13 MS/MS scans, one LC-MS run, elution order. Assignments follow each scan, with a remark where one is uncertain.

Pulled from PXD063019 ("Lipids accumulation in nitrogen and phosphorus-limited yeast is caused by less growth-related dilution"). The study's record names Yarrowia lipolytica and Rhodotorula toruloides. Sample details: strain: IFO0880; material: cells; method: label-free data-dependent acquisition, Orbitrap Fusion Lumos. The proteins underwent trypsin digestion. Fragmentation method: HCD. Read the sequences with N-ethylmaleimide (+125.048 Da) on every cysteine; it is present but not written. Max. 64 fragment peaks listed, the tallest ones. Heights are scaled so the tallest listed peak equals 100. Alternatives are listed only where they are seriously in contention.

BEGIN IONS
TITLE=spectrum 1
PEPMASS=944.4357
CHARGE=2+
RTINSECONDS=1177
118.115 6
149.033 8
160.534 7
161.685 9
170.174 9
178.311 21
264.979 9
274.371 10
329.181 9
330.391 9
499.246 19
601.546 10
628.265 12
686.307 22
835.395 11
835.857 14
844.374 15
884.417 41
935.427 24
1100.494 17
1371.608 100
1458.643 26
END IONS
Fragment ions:
  884.417 y8
  1100.494 y10 +SE
  1371.608 y13 +PSS
  686.307 y13^2
  1458.643 y14 +S
  844.374 y16^2 +QT
  329.181 b3 +SIQ
  835.857 y16-17^2
  499.246 b5-18
  935.427 parent-18^2
Candidates:
1) SIQTSPSSSEPESSTAHR 0.90

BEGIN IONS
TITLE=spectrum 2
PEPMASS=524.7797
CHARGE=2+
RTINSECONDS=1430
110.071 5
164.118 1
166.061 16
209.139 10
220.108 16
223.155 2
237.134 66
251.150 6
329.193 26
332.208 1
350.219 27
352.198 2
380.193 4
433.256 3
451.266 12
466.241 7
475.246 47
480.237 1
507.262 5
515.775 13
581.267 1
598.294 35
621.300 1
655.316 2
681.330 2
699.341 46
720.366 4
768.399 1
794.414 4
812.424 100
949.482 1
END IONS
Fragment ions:
  329.193 y3 +GPR
  598.294 y6 +PGD
  699.341 y7 +T
  812.424 y8 +L
  949.482 y9 +H
  475.246 y9^2
  237.134 b2 +VH
  350.219 b3 +L
  451.266 b4 +T
  720.366 b7 +PGD
  581.267 y6-17
  681.330 y7-18
  794.414 y8-18
  466.241 y9-18^2
  332.208 b3-18
  433.256 b4-18
  380.193 b8-18^2
  209.139 a2
  515.775 parent-18^2
  223.155 int(HL-28)
  251.150 int(HL)
  352.198 int(HLT)
  110.071 imm. H
Candidates:
1) VHLTPGDGPR 0.99

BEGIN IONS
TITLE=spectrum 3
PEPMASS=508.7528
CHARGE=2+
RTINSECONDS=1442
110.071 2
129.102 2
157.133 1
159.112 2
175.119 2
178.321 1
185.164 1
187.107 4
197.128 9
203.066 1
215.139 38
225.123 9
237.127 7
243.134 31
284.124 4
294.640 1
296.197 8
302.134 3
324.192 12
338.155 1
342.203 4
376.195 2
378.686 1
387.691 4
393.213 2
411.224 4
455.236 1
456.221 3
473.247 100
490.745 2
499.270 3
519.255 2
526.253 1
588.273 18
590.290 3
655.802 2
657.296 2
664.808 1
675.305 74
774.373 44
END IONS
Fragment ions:
  175.119 y1 +R
  376.195 y3 +SN
  473.247 y4 +P
  237.127 y4^2
  588.273 y5 +D
  294.640 y5^2
  675.305 y6 +S
  338.155 y6^2
  774.373 y7 +V
  387.691 y7^2
  243.134 b2 +EL
  342.203 b3 +V
  455.236 y4-18
  456.221 y4-17
  657.296 y6-18
  378.686 y7-18^2
  225.123 b2-18
  324.192 b3-18
  411.224 b4-18
  526.253 b5-18
  215.139 a2
  159.112 int(VS-28)
  187.107 int(VS)
  203.066 int(SD)
  284.124 int(VSD-18)
  302.134 int(VSD)
Candidates:
1) ELVSDPSNR 0.99

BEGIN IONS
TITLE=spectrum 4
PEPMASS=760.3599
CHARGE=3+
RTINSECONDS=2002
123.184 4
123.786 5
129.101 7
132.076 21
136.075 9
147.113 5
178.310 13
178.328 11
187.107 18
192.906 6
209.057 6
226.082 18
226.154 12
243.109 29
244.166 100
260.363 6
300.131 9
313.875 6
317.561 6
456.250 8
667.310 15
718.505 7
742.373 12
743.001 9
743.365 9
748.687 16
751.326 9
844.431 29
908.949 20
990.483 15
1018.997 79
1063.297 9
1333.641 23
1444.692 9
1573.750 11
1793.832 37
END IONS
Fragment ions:
  147.113 y1 +K
  244.166 y2 +P
  456.250 y4 +PD
  844.431 y15^2
  908.949 y16^2 +E
  990.483 y17^2 +Y
  1018.997 y18^2 +G
  243.109 b2 +NQ
  300.131 b3 +G
  129.101 y1-18
  226.154 y2-18
  226.082 b2-17
  136.075 imm. Y
Candidates:
1) NQGYESNQQIRPSTGYPDPK 0.90

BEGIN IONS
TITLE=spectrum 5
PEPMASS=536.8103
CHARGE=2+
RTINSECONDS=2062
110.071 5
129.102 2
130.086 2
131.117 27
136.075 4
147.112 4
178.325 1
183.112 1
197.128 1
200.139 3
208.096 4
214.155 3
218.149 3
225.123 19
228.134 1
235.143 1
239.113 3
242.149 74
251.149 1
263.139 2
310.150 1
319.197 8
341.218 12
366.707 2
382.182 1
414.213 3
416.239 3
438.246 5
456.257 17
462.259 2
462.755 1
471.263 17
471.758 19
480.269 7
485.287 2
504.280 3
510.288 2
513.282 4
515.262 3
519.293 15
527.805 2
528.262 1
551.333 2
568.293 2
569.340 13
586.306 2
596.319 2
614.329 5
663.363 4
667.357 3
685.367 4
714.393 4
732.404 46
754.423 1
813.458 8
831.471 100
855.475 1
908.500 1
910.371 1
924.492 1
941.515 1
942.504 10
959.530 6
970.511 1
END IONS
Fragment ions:
  147.112 y1 +K
  218.149 y2 +A
  319.197 y3 +T
  456.257 y4 +H
  569.340 y5 +I
  732.404 y6 +Y
  366.707 y6^2
  831.471 y7 +V
  416.239 y7^2
  959.530 y8 +Q
  480.269 y8^2
  242.149 b2 +LQ
  341.218 b3 +V
  504.280 b4 +Y
  754.423 b6 +IH
  855.475 b7 +T
  129.102 y1-18
  130.086 y1-17
  200.139 y2-18
  438.246 y4-18
  551.333 y5-18
  714.393 y6-18
  813.458 y7-18
  941.515 y8-18
  942.504 y8-17
  471.263 y8-18^2
  471.758 y8-17^2
  225.123 b2-17
  908.500 b8-18
  214.155 a2
  527.805 parent-18^2
  228.134 int(QV)
  235.143 int(VY-28)
  239.113 int(HT)
  251.149 int(IH)
  263.139 int(VY)
  310.150 int(HTA)
  414.213 int(YIH)
  513.282 int(VYIH)
  515.262 int(YIHT)
  110.071 imm. H
  136.075 imm. Y
Candidates:
1) LQVYIHTAK 0.99

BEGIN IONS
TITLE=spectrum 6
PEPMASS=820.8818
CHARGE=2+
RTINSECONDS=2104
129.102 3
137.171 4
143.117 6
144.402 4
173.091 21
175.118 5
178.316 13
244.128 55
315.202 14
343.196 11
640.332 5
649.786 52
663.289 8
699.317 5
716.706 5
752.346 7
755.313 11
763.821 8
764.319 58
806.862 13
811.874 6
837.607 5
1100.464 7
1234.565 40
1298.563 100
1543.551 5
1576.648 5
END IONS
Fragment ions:
  175.118 y1 +R
  752.346 y6
  1100.464 y9 +SNM[+15.9949]
  1298.563 y11 +PT
  649.786 y11^2
  699.317 y12^2 +V
  173.091 b2 +TA
  244.128 b3 +A
  343.196 b4 +V
  1234.565 y11-64
  315.202 a4
  811.874 parent-18^2
Candidates:
1) TAAVPTSNM[+15.9949]YGEEVR 0.90

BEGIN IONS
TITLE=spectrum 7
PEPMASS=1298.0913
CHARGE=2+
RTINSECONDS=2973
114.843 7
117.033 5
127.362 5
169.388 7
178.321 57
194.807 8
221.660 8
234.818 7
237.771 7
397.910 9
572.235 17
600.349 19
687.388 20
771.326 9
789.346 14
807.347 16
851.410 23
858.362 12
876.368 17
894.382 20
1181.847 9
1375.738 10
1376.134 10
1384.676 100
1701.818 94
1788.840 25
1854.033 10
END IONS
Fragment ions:
  600.349 y5
  687.388 y6 +S
  1384.676 y12
  1701.818 y15 +PGY
  851.410 y15^2
  1788.840 y16 +S
  807.347 b9
  894.382 b10 +S
  789.346 b9-18
  876.368 b10-18
Candidates:
1) SSSSSTAQASPGYPLQDEDSPIQSR 0.60

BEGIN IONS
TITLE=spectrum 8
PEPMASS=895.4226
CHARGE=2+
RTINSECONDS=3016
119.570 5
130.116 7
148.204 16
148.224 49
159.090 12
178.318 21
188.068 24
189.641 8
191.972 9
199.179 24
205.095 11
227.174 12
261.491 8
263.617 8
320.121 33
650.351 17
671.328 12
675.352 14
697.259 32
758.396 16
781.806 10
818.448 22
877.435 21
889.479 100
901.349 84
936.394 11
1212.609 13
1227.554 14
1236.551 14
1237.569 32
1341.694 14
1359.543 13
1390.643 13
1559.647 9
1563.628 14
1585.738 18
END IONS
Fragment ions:
  205.095 y1 +W
  320.121 y2 +D
  901.349 y7
  227.174 b2 +II
  650.351 b6
  818.448 b8 +PA
  889.479 b9 +A
  1212.609 b12 +PPE
  671.328 b13^2 +E
  1585.738 b15 +ED
  199.179 a2
  697.259 int(PPEEED)
  159.090 imm. W
Candidates:
1) IITQGHPAAPPEEEDW 0.90

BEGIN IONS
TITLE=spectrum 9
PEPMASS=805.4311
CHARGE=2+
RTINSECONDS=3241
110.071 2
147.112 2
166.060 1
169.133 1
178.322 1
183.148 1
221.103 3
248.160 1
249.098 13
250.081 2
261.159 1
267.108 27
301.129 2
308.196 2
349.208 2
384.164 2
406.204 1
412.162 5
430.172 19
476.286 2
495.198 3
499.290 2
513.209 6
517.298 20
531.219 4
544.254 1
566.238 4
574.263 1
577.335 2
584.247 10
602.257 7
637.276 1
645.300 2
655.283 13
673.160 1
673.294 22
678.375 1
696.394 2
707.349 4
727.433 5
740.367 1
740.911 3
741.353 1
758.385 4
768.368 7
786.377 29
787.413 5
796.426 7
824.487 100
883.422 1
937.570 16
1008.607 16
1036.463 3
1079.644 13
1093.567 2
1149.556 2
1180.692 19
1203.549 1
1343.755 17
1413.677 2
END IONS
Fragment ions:
  147.112 y1 +K
  248.160 y2 +T
  349.208 y3 +T
  517.298 y5 +PA
  727.433 y7 +PL
  824.487 y8 +P
  937.570 y9 +L
  1008.607 y10 +A
  1079.644 y11 +A
  1180.692 y12 +T
  1343.755 y13 +Y
  740.911 y14^2 +H
  267.108 b2 +EH
  430.172 b3 +Y
  531.219 b4 +T
  602.257 b5 +A
  673.294 b6 +A
  786.377 b7 +L
  883.422 b8 +P
  1093.567 b10 +PL
  499.290 y5-18
  249.098 b2-18
  412.162 b3-18
  513.209 b4-18
  584.247 b5-18
  655.283 b6-18
  768.368 b7-18
  574.263 a5
  645.300 a6
  758.385 a7
  796.426 parent-18^2
  301.129 int(HY)
  308.196 int(LPP)
  476.286 int(PPLPA)
  577.335 int(PPLPAT)
  110.071 imm. H
Candidates:
1) EHYTAALPPLPATTK 0.99

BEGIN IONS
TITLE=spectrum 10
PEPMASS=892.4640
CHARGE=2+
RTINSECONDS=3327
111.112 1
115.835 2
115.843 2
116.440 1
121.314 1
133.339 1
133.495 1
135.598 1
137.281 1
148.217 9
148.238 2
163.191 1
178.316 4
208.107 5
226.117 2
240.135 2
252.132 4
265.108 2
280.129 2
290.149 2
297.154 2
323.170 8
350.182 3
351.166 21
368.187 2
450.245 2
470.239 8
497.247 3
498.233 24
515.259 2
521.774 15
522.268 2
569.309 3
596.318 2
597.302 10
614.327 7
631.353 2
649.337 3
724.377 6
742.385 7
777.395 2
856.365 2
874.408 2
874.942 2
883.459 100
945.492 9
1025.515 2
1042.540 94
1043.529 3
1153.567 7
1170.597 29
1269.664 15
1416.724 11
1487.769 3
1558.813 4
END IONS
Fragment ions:
  450.245 y4
  649.337 y6 +QA
  777.395 y7 +Q
  945.492 y9 +PA
  1042.540 y10 +P
  521.774 y10^2
  1170.597 y11 +Q
  1269.664 y12 +V
  1416.724 y13 +F
  1487.769 y14 +A
  1558.813 y15 +A
  226.117 b2 +QP
  297.154 b3 +A
  368.187 b4 +A
  515.259 b5 +F
  614.327 b6 +V
  742.385 b7 +Q
  1025.515 y10-17
  1153.567 y11-17
  208.107 b2-18
  280.129 b3-17
  350.182 b4-18
  351.166 b4-17
  497.247 b5-18
  498.233 b5-17
  596.318 b6-18
  597.302 b6-17
  724.377 b7-18
  883.459 parent-18^2
  240.135 int(PAA)
  290.149 int(AAF)
  323.170 int(QPP)
  522.268 int(PPAQQ)
Candidates:
1) QPAAFVQPPAQQAFAGR 0.99

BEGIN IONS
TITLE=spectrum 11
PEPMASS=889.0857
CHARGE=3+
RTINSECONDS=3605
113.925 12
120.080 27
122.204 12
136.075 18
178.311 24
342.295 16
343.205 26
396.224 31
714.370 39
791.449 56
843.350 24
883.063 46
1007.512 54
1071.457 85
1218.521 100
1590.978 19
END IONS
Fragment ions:
  343.205 y3 +PAR
  791.449 y7
  396.224 y7^2
  1007.512 y9 +DT
  843.350 b7
  1071.457 b9 +LD
  1218.521 b10 +F
  883.063 parent-18^3
  120.080 imm. F
Candidates:
1) NVENRDDLDFPDEVDTPLHTPAR 0.90

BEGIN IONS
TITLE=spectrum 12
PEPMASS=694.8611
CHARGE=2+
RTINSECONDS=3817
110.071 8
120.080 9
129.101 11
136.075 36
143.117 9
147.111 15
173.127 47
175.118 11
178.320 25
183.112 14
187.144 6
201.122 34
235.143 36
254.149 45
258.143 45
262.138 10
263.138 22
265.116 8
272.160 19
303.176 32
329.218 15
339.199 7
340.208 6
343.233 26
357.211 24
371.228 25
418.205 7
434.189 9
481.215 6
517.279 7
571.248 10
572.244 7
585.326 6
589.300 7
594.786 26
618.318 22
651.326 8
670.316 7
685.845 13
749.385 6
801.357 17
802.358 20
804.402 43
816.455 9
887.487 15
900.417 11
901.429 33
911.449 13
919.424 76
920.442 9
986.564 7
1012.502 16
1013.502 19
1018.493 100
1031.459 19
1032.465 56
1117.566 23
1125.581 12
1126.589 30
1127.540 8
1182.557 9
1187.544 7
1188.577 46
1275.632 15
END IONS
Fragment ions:
  175.118 y1 +R
  303.176 y2 +Q
  418.205 y3 +D
  517.279 y4 +V
  618.318 y5 +T
  804.402 y6 +W
  919.424 y7 +D
  1018.493 y8 +V
  1117.566 y9 +V
  1275.632 y11 +SA
  201.122 b2 +IS
  272.160 b3 +A
  371.228 b4 +V
  585.326 b6 +VD
  901.429 y7-18
  183.112 b2-18
  254.149 b3-18
  173.127 a2
  343.233 a4
  685.845 parent-18^2
Candidates:
1) ISAVVDWTVDQR 0.99
Probably co-isolated: SLGVMVMVHGDDK, 2+, precursor 694.34. Ions: y1 147.111, b3 258.143, y2 262.138, b4 357.211, y4 434.189, y5 571.248, y6 670.316, y7 801.357, y8 900.417, y9 1031.459

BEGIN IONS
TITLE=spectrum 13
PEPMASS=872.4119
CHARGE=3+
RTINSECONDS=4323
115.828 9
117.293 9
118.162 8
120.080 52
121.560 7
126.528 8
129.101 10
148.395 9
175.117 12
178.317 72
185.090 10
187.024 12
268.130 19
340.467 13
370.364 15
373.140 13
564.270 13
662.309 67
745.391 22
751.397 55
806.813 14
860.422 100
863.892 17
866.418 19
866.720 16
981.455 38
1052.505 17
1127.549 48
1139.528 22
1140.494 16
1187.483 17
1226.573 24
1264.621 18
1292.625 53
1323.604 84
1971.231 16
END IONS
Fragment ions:
  751.397 y7
  866.418 y8 +D
  981.455 y9 +D
  1052.505 y10 +A
  1139.528 y11 +S
  1226.573 y12 +S
  1323.604 y13 +P
  662.309 y13^2
  745.391 b7
  860.422 b8 +D
  1292.625 b12
  129.101 y1-18
  120.080 b2-17^2
  1127.549 b11-18
  564.270 b11-18^2
  185.090 int(PS)
Candidates:
1) VRGGDLFDPSTFPSSADDPSFVSSK 0.90